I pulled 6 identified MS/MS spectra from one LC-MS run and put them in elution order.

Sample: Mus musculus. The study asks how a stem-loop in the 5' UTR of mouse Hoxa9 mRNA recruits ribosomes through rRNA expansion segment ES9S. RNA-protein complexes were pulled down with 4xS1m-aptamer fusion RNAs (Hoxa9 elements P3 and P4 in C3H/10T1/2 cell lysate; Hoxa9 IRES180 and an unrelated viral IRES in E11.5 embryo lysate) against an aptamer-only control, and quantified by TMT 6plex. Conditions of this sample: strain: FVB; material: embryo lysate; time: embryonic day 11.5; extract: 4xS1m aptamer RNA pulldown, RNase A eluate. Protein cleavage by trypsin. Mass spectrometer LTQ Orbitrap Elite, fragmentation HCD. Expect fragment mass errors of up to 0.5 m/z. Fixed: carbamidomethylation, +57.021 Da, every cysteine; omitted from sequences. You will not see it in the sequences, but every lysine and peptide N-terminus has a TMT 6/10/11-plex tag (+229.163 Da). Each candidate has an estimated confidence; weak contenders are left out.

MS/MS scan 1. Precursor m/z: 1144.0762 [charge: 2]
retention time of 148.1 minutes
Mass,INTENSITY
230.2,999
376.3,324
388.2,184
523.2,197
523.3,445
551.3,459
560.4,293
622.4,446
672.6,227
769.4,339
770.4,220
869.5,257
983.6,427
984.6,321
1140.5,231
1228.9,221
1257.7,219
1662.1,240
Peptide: TGYAFVDCPDEGWALK [90%]
Elemental formula: C99[13C]8H157N21[15N]2O30S
Matched intensity: 57%
From protein: Insulin-like growth factor 2 mRNA-binding protein 3 (Igf2bp3, Q9CPN8)
Species: Mus musculus
Neutral mass: 2286.138 Da
Fragment annotation: [(376.3, "y1"), (388.2, "b2"), (523.3, "a3"), (551.3, "b3"), (560.4, "y3"), (622.4, "b4"), (769.4, "b5"), (770.4, "b5 iso1"), (983.6, "b7"), (984.6, "b7 iso1")]

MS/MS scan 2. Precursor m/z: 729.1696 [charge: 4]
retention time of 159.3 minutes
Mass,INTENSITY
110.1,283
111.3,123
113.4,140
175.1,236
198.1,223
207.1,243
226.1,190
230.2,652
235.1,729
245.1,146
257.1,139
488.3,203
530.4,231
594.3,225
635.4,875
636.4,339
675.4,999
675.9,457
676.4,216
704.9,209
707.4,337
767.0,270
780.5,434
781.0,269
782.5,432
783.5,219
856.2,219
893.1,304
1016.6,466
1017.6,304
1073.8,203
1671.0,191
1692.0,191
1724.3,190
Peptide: CFGILTAKPIPQIPHFPVYTR [90%]
Elemental formula: C133[13C]8H219N31[15N]2O31S
Matched intensity: 50%
From protein: Endoribonuclease Dicer (Dicer1, Q8R418)
Species: Mus musculus
Neutral mass: 2912.649 Da
Fragment annotation: [(110.1, "imm H"), (175.1, "y1"), (594.3, "b3"), (635.4, "y5"), (636.4, "y5 iso1"), (675.4, "b8²⁺"), (707.4, "b4"), (780.5, "b10²⁺"), (782.5, "y6"), (783.5, "y6 iso1"), (893.1, "b12²⁺"), (1016.6, "y8"), (1017.6, "y8 iso1")]

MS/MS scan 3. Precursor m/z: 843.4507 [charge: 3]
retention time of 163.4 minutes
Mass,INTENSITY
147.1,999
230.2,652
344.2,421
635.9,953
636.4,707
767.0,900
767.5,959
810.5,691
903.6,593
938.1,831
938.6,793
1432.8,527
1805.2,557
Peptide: NIVEKIDFDSVSSIMASSQ [90%]
Elemental formula: C104[13C]8H184N24[15N]2O37S
Matched intensity: 64%
From protein: Eukaryotic translation initiation factor 3 subunit K (Eif3k, Q9DBZ5)
Species: Mus musculus
Neutral mass: 2527.330 Da
Fragment annotation: [(147.1, "y1"), (344.2, "b1"), (635.9, "b7²⁺"), (636.4, "y6"), (767.0, "b9²⁺"), (810.5, "y8 or b10²⁺"), (903.6, "b12²⁺"), (938.1, "b13-H2O²⁺")]

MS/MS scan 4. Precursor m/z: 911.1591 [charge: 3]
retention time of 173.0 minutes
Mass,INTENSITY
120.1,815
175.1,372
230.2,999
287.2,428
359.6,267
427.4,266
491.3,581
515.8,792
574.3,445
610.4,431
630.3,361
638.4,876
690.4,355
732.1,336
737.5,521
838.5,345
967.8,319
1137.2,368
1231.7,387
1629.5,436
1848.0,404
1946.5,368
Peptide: GFGFVTFMDQAGVDKVLAQSR [90%]
Elemental formula: C118[13C]8H197N29[15N]2O34S
Matched intensity: 57%
From protein: RNA-binding protein Musashi homolog 1 (Msi1, Q61474)
Species: Mus musculus
Neutral mass: 2730.455 Da
Fragment annotation: [(120.1, "imm F"), (175.1, "y1"), (287.2, "b1"), (491.3, "b3"), (515.8, "y7²⁺"), (574.3, "y5"), (610.4, "a4"), (638.4, "b4"), (737.5, "b5"), (838.5, "b6"), (1231.7, "b9")]

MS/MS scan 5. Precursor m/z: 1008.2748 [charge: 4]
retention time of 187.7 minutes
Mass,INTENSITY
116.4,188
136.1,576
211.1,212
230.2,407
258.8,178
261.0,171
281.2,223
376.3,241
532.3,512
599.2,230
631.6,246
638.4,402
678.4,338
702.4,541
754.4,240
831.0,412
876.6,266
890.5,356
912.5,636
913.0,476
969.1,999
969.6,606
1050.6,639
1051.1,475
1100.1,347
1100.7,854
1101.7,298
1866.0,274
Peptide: ESYPKPDQPCYLYVIGM[Oxidation]VLTTPLPDELNFR [90%]
Elemental formula: C179[13C]8H287N39[15N]2O53S2
Matched intensity: 61%
From protein: Endoribonuclease Dicer (Dicer1, Q8R418)
Species: Mus musculus
Neutral mass: 4029.070 Da
Fragment annotation: [(136.1, "imm Y"), (532.3, "b5²⁺ or y4-NH3"), (638.4, "b7²⁺"), (678.4, "y5"), (702.4, "b8²⁺"), (831.0, "b10²⁺"), (890.5, "y7"), (912.5, "b11²⁺"), (969.1, "b12²⁺"), (1050.6, "b13²⁺"), (1100.1, "b14²⁺"), (1100.7, "y9"), (1101.7, "y9 iso1")]

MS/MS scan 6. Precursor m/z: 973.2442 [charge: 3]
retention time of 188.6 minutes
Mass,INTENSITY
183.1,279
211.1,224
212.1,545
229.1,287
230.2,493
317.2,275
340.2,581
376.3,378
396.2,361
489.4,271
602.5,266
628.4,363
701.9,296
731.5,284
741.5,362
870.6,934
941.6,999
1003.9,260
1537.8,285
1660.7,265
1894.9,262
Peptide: SPLTLEAPNQVPLGQLWLELLK [90%]
Elemental formula: C131[13C]8H227N29[15N]2O36
Matched intensity: 54%
From protein: Terminal uridylyltransferase 4 (Tut4, B2RX14)
Species: Mus musculus
Neutral mass: 2916.711 Da
Fragment annotation: [(317.2, "b1"), (376.3, "y1"), (396.2, "b2-H2O"), (489.4, "y2"), (602.5, "y3"), (628.4, "b4"), (731.5, "y4"), (741.5, "b5"), (870.6, "b6"), (941.6, "b7")]